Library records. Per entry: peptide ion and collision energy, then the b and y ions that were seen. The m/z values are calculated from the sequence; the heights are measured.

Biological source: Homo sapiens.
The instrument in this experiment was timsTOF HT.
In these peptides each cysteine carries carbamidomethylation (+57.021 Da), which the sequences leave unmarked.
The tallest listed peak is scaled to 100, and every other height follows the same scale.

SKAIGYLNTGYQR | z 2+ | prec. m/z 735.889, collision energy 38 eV
287.171	39	b3+
303.178	43	y2+
400.255	100	b4+
457.277	39	b5+
466.241	50	y3+
523.262	43	y4+
620.340	42	b6+
624.310	60	y5+
733.424	32	b7+
738.353	94	y6+
847.467	46	b8+
851.437	71	y7+
1014.500	44	y8+
1071.522	100	y9+
1184.606	71	y10+
1255.643	70	y11+

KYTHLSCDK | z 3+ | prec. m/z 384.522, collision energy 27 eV
262.140	27	y2+
292.166	40	b2+
380.176	100	y6++
393.213	54	b3+
422.170	28	y3+
509.202	37	y4+
530.272	31	b4+
759.345	47	y6+

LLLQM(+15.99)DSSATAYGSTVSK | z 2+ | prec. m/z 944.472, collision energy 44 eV
227.175	36	b2+
234.145	42	y2+
333.213	39	y3+
340.259	54	b3+
434.261	72	y4+
468.318	100	b4+
521.293	49	y5+
578.314	77	y6+
615.353	45	b5+
730.380	50	b6+
741.378	65	y7+
812.415	89	y8+
817.412	69	b7+
913.463	44	y9+
975.482	38	b9+
984.500	49	y10+
1071.532	43	y11+
1147.566	26	b11+
1158.564	28	y12+
1273.591	50	y13+
1310.630	50	b12+
1420.626	41	y14+
1548.685	24	y15+

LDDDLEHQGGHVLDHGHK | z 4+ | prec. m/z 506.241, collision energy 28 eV
341.193	34	y3+
459.172	31	b4+
478.252	43	y4+
528.770	31	y10++
592.800	63	y11++
593.279	34	y5+
661.329	83	y12++
706.363	30	y6+
725.850	100	y13++
782.392	40	y14++
805.432	24	y7+
897.419	28	y16++
1056.533	49	y10+

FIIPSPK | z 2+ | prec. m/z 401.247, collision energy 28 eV
244.166	77	y2+
331.198	100	y3+
428.250	86	y4+
541.334	66	y5+
654.419	40	y6+

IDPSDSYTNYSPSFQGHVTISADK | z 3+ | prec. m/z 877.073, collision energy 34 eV
229.118	43	b2+
267.150	51	y5++
420.209	19	y4+
528.230	41	b5+
601.812	69	y11++
615.262	22	b6+
634.341	30	y6+
737.370	100	y14++
778.325	45	b7+
818.902	33	y15++
870.468	59	y8+
875.923	33	y16++
879.373	39	b8+
926.447	43	y17++
927.489	29	y9+
1007.979	60	y18++
1051.495	46	y19++
1055.548	31	y10+
1109.008	43	y20++
1152.524	69	y21++
1201.051	85	y22++
1258.564	40	y23++
1386.701	20	y13+

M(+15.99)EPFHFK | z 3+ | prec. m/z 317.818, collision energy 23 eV
294.181	78	y2+
338.184	100	y5++
374.138	80	b3+
431.240	87	y3+
578.309	73	y4+
675.361	47	y5+